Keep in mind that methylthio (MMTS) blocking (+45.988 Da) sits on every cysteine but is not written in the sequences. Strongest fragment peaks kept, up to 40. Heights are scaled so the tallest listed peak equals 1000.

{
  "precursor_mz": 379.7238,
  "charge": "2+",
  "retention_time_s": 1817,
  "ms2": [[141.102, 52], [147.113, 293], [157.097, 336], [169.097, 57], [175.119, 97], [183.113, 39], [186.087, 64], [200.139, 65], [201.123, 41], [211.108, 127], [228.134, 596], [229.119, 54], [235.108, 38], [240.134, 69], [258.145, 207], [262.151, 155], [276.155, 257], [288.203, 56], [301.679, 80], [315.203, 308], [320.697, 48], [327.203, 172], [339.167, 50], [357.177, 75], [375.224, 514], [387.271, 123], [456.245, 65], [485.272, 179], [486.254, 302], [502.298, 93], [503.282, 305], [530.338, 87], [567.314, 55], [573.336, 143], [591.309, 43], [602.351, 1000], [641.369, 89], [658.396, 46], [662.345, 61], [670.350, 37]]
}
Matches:
1. GVVQVEK | confident, 99%
Modified residues: none; Elemental formula: C33H59N9O11; Share of listed intensity explained: 73%; Cleavages seen: 5 of 6; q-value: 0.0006; Order not fixed by the main ion series: G1-V2
Fragment assignments: y1 = 147.113; b2 = 157.097; VQ-CO internal = 200.139; VE-CO internal = 201.123; VE-H2O internal = 211.108; VQ internal = 228.134; VE internal = 229.119; y2-H2O = 258.145; y2 = 276.155; y5²⁺ = 301.679; VVQ internal = 327.203; QVE-H2O internal = 339.167; QVE internal = 357.177; y3 = 375.224; VQVE internal = 456.245; y4-H2O = 485.272; y4-NH3 = 486.254; y4 = 503.282; y5 = 602.351

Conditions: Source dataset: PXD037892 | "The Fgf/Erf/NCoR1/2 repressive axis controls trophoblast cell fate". The sample was taken from Mus musculus. Conditions of this sample: strain: TSGFP trophoblast stem cell line; material: trophoblast stem cells; genotype: Tbl1x-3xFlag overexpression; treatment: PD0325901; dose: 3 µM; extract: anti-FLAG co-immunoprecipitation of nuclear extract, on-bead digest; method: Orbitrap Fusion Lumos. Proteins were proteolysed with trypsin. The spectra were recorded with HCD fragmentation.